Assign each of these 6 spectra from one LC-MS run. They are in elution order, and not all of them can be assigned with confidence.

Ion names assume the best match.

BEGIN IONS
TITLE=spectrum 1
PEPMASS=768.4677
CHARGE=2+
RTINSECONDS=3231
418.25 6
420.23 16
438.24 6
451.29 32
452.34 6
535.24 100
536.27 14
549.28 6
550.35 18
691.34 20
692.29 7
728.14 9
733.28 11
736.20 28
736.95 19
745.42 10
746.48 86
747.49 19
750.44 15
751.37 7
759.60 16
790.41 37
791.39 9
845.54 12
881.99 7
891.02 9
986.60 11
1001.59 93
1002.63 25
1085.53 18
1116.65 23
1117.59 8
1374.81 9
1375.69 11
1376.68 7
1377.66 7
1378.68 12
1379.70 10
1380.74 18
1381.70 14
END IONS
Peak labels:
mz,ion
535.24,b(2)
1001.59,y(7)
746.48,y(4)
790.41,b(5)
451.29,y(1)
1002.63,y(7)+i
1116.65,y(8)
691.34,b(4)
747.49,y(4)+i
550.35,y(2)
1085.53,b(8)
420.23,b(1)
759.60,parent-H2O^2
536.27,b(2)+i
845.54,y(5)
986.60,b(7)
791.39,b(5)+i
1117.59,y(8)+i
692.29,b(4)+i
452.34,y(1)+i
ID: [TMTpro]-DN[Deamidated]GVVPVVK[TMTpro] - 99%

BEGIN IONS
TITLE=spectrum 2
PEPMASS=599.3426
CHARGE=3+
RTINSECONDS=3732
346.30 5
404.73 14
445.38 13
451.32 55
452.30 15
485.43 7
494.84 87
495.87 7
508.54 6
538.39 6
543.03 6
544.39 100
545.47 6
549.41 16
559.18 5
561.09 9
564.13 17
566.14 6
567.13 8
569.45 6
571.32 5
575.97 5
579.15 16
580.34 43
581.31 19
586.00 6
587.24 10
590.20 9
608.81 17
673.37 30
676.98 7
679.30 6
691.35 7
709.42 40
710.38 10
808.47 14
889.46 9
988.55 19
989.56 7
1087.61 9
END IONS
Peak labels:
mz,ion
544.39,b(7)^2
494.84,b(6)^2
451.32,y(1)
580.34,y(2)
709.42,y(3)
673.37,b(9)^2
581.31,y(2)+i
988.55,b(6)
608.81,b(8)^2
549.41,b(2)
452.30,y(1)+i
808.47,y(4)
404.73,y(4)^2
445.38,b(5)^2 or y(5)-H2O^2
710.38,y(3)+i
889.46,b(5)
1087.61,b(7)
989.56,b(6)+i
691.35,y(3)-H2O
575.97,y(7)^2
ID: [TMTpro]-LMPENVVEEK[TMTpro] - 99%

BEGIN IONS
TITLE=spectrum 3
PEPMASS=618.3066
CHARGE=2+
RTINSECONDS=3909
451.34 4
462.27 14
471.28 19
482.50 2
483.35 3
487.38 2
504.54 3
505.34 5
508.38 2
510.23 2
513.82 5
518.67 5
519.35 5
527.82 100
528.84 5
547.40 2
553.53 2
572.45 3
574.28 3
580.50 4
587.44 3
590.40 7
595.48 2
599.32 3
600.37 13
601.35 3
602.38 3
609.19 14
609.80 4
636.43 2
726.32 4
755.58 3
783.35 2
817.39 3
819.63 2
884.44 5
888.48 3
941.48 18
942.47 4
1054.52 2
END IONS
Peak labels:
mz,ion
941.48,b(6)
609.19,parent-H2O^2
884.44,b(5)
726.32,b(3)
942.47,b(6)+i
817.39,y(7)
1054.52,b(7)
510.23,y(5)
783.35,b(4)
ID: [TMTpro]-NC[Carbamidomethyl]FGTGLY - 90%

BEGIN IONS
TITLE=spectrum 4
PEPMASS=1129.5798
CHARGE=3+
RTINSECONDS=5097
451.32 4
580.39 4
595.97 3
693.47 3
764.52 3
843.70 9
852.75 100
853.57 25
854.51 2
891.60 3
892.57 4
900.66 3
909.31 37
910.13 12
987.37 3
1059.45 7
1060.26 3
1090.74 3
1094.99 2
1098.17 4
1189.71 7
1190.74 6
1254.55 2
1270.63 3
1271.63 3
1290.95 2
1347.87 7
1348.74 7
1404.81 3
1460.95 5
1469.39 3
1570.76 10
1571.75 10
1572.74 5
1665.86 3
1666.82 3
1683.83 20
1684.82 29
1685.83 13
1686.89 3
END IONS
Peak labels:
mz,ion
852.75,y(13)^2
909.31,y(14)^2
1683.83,b(18)
1571.75,b(17)+i
1570.76,b(17)
843.70,y(13)-H2O^2
1189.71,y(8)
1190.74,y(8)+i
892.57,y(5)
580.39,y(2)
451.32,y(1)
1666.82,b(18)-NH3
1270.63,b(13)
693.47,y(3)
1665.86,b(18)-H2O
1271.63,b(13)+i
764.52,y(4)
1090.74,b(23)-H2O^2
ID: SLGPLGGGSQTWEGSGVLPC[Carbamidomethyl]VGTPAEQALEK[TMTpro] - 90%

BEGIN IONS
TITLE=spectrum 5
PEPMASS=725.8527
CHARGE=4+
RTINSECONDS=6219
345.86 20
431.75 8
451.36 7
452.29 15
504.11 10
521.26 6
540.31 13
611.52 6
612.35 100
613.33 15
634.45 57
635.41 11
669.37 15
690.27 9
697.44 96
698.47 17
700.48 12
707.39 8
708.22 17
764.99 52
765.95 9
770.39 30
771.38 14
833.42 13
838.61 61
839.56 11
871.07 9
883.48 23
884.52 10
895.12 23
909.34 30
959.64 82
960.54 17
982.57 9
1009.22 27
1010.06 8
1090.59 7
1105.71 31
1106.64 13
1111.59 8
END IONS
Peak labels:
mz,ion
959.64,b(13)^2
838.61,b(11)^2
764.99,b(10)^2
1105.71,y(18)^2
909.34,b(20)^3
770.39,y(6)
1009.22,b(14)^2
895.12,b(12)^2
883.48,y(7)
345.86,b(3)^2
669.37,y(5)
771.38,y(6)+i
540.31,y(4)
833.42,b(18)^3
700.48,b(9)^2
884.52,y(7)+i
982.57,y(8)
871.07,b(19)^3
690.27,b(3)
431.75,b(5)^2
1111.59,y(9)
ID: [TMTpro]-NRN[Deamidated]GDENYMEFLEVLTEHLDR via the M+1 peak - 75%; or [TMTpro]-N[Deamidated]RNGDENYMEFLEVLTEHLDR via the M+1 peak - 5%

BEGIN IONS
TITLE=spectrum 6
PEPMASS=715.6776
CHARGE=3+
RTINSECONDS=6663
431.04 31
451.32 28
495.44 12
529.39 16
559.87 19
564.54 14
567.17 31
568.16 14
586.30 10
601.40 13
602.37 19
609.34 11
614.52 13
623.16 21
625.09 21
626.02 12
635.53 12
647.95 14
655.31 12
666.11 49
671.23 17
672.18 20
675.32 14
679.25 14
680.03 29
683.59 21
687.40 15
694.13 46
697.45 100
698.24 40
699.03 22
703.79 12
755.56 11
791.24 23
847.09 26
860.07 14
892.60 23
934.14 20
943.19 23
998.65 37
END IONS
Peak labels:
mz,ion
998.65,b(14)-H2O^2
892.60,b(12)^2
943.19,b(13)^2
934.14,b(13)-H2O^2
559.87,b(7)^2
ID: [TMTpro]-ENVNVEEMFNC[Carbamidomethyl]ITEL - 60%

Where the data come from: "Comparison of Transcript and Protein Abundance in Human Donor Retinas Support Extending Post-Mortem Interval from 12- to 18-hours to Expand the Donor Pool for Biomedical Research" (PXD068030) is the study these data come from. Biological source: Homo sapiens. Sample conditions: material: retina (macular punch inferior to fovea); mixed in multiplex: post-mortem interval 12 h and 18 h, 7 donors; fraction: high pH fraction 23% acetonitrile. Protease for the digest: trypsin. MS/MS on Orbitrap Eclipse, fragmentation by CID. Fragment tolerance: 0.5 m/z.